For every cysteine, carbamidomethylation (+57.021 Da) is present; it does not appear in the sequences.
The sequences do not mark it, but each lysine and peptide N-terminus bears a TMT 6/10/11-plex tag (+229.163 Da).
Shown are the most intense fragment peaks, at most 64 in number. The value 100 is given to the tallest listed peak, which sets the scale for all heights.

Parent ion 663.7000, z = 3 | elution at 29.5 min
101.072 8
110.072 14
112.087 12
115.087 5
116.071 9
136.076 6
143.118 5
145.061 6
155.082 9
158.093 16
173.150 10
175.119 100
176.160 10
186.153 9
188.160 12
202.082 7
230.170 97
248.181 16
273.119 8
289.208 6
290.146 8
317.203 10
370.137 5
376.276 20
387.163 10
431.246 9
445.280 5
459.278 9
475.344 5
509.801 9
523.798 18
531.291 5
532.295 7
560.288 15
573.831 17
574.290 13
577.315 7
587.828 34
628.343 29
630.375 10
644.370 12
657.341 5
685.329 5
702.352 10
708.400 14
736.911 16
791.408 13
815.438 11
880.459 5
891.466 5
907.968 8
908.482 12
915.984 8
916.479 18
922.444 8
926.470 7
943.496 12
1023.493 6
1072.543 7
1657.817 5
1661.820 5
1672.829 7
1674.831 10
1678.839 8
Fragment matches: 175.119 [y1 +R], 290.146 [y2 +D], 574.290 [y5 +GLN], 702.352 [y6 +Q], 815.438 [y7 +L], 943.496 [y8 +Q], 1072.543 [y9 +E], 317.203 [b1 +S], 431.246 [b2 +N], 560.288 [b3 +E], 459.278 [b4(2+) +K], 523.798 [b5(2+) +E], 587.828 [b6(2+) +Q], 644.370 [b7(2+) +L], 708.400 [b8(2+) +Q], 736.911 [b9(2+) +G], 158.093 [y1-NH3], 273.119 [y2-NH3], 387.163 [y3-NH3], 685.329 [y6-NH3], 926.470 [y8-NH3], 289.208 [a1], 532.295 [a3], 101.072 [imm Q], 112.087 [imm R-NH3], 230.170 [intact tag]
Proposed sequence: SNEKEQLQGLNDR
Confidence in the match: 99%
Modified residues: only the fixed ones | Molecular formula: C77[13C]8H143N23[15N]2O29 | Error: +4.5 ppm | Explained intensity: 57% | Bond coverage: 11 of 12 | Protein: Neurofilament medium polypeptide (Nefm, P08553) | Location: 97-109 | Organism: Mus musculus | Precursor neutral mass: 1988.078 Da | Residues whose order the peaks leave open: L10-N11

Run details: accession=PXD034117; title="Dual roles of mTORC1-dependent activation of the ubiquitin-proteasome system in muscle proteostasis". The sample was sourced from Mus musculus. Conditions of this sample: material: skeletal muscle. Cleavage enzyme: trypsin. The peptides were measured on Q Exactive HF.